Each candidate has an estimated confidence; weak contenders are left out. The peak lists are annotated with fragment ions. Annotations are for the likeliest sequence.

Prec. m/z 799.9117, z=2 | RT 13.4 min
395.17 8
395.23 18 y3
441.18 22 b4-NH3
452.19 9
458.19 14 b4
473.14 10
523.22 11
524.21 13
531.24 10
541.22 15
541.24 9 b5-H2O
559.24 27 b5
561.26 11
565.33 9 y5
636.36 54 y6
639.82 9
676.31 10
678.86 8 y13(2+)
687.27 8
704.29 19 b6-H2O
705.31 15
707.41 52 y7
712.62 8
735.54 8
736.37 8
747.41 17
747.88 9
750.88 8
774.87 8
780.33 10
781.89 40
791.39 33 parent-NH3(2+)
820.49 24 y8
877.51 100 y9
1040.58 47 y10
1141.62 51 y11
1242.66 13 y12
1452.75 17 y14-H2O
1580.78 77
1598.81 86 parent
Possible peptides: {"(cam)-ANNTTYGLAAGLFTK": 0.60}
Neutral mass: 1597.809 Da

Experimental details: Organism(s): Mus musculus. Recorded for this sample: method: nanoLC-MS/MS, timsTOF Pro. Proteins were subjected to digestion with trypsin.